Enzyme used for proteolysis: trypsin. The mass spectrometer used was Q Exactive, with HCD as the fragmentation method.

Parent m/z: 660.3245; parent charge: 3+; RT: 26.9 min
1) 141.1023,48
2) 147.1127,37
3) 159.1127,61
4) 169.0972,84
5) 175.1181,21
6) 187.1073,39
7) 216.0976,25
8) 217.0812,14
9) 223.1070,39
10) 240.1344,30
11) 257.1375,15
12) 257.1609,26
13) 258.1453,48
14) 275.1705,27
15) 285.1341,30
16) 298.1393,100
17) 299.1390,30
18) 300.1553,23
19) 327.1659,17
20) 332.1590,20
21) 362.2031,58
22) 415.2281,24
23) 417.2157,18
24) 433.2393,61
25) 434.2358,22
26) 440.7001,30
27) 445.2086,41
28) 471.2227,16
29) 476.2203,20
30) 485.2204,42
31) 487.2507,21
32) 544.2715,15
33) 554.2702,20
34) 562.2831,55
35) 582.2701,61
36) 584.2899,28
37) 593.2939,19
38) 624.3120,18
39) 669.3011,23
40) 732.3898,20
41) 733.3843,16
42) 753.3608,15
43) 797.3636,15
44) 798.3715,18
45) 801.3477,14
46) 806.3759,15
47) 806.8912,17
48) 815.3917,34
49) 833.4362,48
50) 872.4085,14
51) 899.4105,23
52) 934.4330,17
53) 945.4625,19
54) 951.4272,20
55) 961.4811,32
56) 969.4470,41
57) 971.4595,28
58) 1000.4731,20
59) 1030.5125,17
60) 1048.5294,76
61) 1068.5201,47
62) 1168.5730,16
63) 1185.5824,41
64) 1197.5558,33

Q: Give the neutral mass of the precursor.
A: Multiplying (m/z − 1.00728) by 3 gives a neutral mass of 1977.952 Da.

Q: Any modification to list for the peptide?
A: Modifications to report: none.

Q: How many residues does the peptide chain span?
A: Residue count: 18.

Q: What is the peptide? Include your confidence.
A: {"VSYPAEFHSQTAVEASQK": "99%"}

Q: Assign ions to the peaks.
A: {"298.1393": "internal PAE", "169.0972": "b2-H2O", "1048.5294": "y10", "433.2393": "y4", "159.1127": "a2", "362.2031": "y3", "562.2831": "y5", "833.4362": "y8", "258.1453": "y2-NH3", "445.2086": "internal PAEF", "1185.5824": "y11", "187.1073": "b2", "147.1127": "y1", "815.3917": "y15²⁺", "961.4811": "y9", "285.1341": "internal FH", "584.2899": "y11-H2O²⁺", "275.1705": "y2", "257.1609": "y2-H2O", "216.0976": "internal SQ", "415.2281": "y4-H2O", "300.1553": "internal AVE", "669.3011": "internal PAEFHS", "732.3898": "y7", "332.1590": "b3-H2O", "593.2939": "y11²⁺", "417.2157": "y8²⁺", "1030.5125": "y10-H2O", "806.8912": "y15-NH3²⁺", "1168.5730": "y11-NH3", "257.1375": "internal FH-CO", "544.2715": "y5-H2O"}

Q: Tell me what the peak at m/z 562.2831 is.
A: Assignment for m/z 562.2831: y5, i.e. the last 5 residues (EASQK), charge 1+.

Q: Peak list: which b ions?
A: b2.